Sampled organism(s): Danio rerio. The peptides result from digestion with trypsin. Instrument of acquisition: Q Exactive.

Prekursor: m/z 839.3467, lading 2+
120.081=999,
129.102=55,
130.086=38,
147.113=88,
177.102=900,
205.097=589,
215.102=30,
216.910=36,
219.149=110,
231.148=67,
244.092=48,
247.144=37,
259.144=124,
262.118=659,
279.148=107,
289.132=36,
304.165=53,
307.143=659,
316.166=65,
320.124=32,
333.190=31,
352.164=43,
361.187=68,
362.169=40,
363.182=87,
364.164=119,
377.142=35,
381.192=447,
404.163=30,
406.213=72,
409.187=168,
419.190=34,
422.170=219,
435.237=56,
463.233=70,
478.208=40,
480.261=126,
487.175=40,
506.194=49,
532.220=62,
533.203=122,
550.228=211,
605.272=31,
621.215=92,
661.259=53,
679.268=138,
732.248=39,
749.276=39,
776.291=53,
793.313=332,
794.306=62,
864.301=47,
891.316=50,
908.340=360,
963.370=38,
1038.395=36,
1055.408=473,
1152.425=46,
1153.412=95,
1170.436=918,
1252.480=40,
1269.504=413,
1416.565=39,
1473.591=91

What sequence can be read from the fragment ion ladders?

The neutral mass of the precursor (m/z 839.3467, 2+) is 1676.679 Da.

In the y series, reading runs from the C-terminus and begins at water plus a proton (19.018):
y1 147.113: +128.095 = K
y2 307.143: +160.030 = C(+57.02)
y3 422.170: +115.027 = D
y4 550.228: +128.058 = Q
y5 679.268: +129.040 = E
y6 793.313: +114.045 = N
y7 908.340: +115.027 = D
y8 1055.408: +147.068 = F
y9 1170.436: +115.028 = D
y10 1269.504: +99.068 = V
y11 1416.565: +147.061 = F
y12 1473.591: +57.026 = G
Delta mass, final y ion to intact peptide (MH+): 204.10 = possibly F + G

Series: b; read from: N-terminus; start: a proton (1.007):
b2 205.097: +204.090 = possibly F + G
b3 262.118: +57.021 = G
b4 409.187: +147.069 = F

Together the steps give <204.090>GFVDFDNEQDC[Carbamidomethyl]K, with each open stretch written as its mass.

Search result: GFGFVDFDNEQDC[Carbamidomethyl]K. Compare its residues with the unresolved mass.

204.090: GF, 204.090 by calculation
Total: 1676.678 Da calculated, 1676.679 Da from the precursor.

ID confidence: almost certain, 99%
Ions assigned:
ion	m/z
immonium F	120.081
y(1)-H2O	129.102
y(1)-NH3	130.086
y(1)	147.113
a(2)	177.102
b(2)	205.097
int(VD)	215.102
int(FV-CO)	219.149
int(NE)	244.092
int(FV)	247.144
b(3)	262.118
y(2)-H2O	289.132
int(GFV)	304.165
y(2)	307.143
int(FGF)	352.164
int(FVD)	362.169
int(FDN)	377.142
a(4)	381.192
y(3)-H2O	404.163
b(4)	409.187
int(GFVD)	419.190
y(3)	422.170
int(DNEQ)	487.175
y(4)-H2O	532.220
y(4)-NH3	533.203
y(4)	550.228
b(6)-H2O	605.272
y(5)-H2O	661.259
y(5)	679.268
y(6)-NH3	776.291
y(6)	793.313
y(7)-NH3	891.316
y(7)	908.340
y(8)	1055.408
y(9)-H2O	1152.425
y(9)-NH3	1153.412
y(9)	1170.436
y(10)-NH3	1252.480
y(10)	1269.504
y(11)	1416.565
y(12)	1473.591